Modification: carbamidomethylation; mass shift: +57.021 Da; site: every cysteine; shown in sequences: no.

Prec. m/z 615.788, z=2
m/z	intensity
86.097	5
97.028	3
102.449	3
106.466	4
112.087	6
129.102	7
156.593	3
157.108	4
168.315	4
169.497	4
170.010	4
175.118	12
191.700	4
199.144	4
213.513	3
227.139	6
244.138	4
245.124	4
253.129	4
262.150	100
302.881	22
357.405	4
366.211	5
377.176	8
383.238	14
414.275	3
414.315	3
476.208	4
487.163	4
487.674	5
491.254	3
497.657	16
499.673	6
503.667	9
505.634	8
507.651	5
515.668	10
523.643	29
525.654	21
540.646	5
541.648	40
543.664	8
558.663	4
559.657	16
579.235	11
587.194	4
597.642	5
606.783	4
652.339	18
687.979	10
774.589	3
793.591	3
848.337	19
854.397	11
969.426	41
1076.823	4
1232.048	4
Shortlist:
* [Delta:H(2)C(2)]-ISRPGDSDDSR | probable
PTMs: an acetaldehyde adduct on the N-terminus
Matched intensity: 49%
From protein: Heterogeneous nuclear ribonucleoprotein L (Hnrnpl, Q8R081)
Residues: 176-186
Protein's organism: Mus musculus
Assignments:
86.097	5	immonium L/I
97.028	3	?
102.449	3	?
106.466	4	?
112.087	6	immonium R-NH3
129.102	7	?
156.593	3	?
157.108	4	y1-H2O
168.315	4	?
169.497	4	?
170.010	4	?
175.118	12	y1
191.700	4	?
199.144	4	a2
213.513	3	?
227.139	6	b2
244.138	4	y2-H2O
245.124	4	y2-NH3
253.129	4	?
262.150	100	y2
302.881	22	?
357.405	4	?
366.211	5	b3-NH3
377.176	8	y3
383.238	14	b3
414.275	3	?
414.315	3	?
476.208	4	b9-H2O 2+
487.163	4	?
487.674	5	?
491.254	3	?
497.657	16	?
499.673	6	?
503.667	9	?
505.634	8	?
507.651	5	?
515.668	10	?
523.643	29	?
525.654	21	?
540.646	5	?
541.648	40	?
543.664	8	?
558.663	4	?
559.657	16	?
579.235	11	y5
587.194	4	int. PGDSDD
597.642	5	?
606.783	4	precursor-H2O 2+
652.339	18	b6
687.979	10	?
774.589	3	?
793.591	3	?
848.337	19	y8
854.397	11	b8
969.426	41	b9
1076.823	4	?
1232.048	4	?

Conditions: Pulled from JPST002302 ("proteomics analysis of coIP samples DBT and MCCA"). Material from Mus musculus was analysed. The sample: genotype: wild type; treatment: IgG control pull-down. Digest: trypsin. Fragment spectra were generated by HCD and measured on Q Exactive.